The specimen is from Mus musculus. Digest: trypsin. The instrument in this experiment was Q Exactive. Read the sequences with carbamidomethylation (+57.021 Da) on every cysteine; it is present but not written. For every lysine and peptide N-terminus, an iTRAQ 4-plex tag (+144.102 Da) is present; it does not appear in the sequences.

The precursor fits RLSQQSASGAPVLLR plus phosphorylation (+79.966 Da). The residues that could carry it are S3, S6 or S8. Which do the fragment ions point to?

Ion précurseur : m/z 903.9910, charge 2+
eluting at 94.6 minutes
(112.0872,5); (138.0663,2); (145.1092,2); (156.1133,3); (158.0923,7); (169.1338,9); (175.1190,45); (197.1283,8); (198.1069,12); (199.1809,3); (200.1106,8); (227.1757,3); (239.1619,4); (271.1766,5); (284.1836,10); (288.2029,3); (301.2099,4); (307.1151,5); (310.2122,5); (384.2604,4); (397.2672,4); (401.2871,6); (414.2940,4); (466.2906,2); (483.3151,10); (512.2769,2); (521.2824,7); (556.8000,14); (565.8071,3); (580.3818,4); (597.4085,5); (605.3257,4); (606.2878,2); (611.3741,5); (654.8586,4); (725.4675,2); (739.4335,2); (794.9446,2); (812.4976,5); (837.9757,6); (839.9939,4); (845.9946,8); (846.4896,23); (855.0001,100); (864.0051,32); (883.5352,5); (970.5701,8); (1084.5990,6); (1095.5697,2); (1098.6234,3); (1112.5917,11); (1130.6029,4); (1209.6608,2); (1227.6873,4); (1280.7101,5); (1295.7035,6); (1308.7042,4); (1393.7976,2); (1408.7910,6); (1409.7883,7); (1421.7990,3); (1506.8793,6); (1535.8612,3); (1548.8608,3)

The modification is located at S3, i.e. RLS(ph)QQSASGAPVLLR. S3 accounts for y10+ at 970.5701 and y11+ at 1098.6234, which S6 cannot do. Take y8+ at 812.4976, y9+ at 883.5352 and y10+ at 970.5701: this evidence fits S3 and not S8.

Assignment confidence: confident, 99%
Peak identities:
| m/z | ion |
|---|---|
| 112.0872 | imm. R-NH3 |
| 145.1092 | tag ion |
| 158.0923 | y1-NH3+ |
| 169.1338 | internal PV-CO |
| 175.1190 | y1+ |
| 197.1283 | internal PV |
| 199.1809 | internal LL-CO |
| 227.1757 | internal LL |
| 271.1766 | y2-NH3+ |
| 288.2029 | y2+ |
| 301.2099 | b1+ |
| 310.2122 | internal PVL |
| 384.2604 | y3-NH3+ |
| 397.2672 | b2-NH3+ |
| 401.2871 | y3+ |
| 414.2940 | b2+ |
| 483.3151 | b3-H3PO4+ |
| 521.2824 | b9-H3PO4++ |
| 556.8000 | b10-H3PO4++ |
| 580.3818 | y5-NH3+ |
| 597.4085 | y5+ |
| 605.3257 | b11-H3PO4++ |
| 611.3741 | b4-H3PO4+ |
| 654.8586 | b12-H3PO4++ |
| 725.4675 | y7+ |
| 739.4335 | b5-H3PO4+ |
| 812.4976 | y8+ |
| 855.0001 | precursor-H3PO4++ |
| 883.5352 | y9+ |
| 970.5701 | y10+ |
| 1098.6234 | y11+ |
| 1112.5917 | b10-H3PO4+ |
| 1295.7035 | y13-H3PO4+ |
| 1308.7042 | b12-H3PO4+ |
| 1408.7910 | y14-H3PO4+ |
| 1409.7883 | y14-H3PO4+ 13C |
| 1421.7990 | b13-H3PO4+ |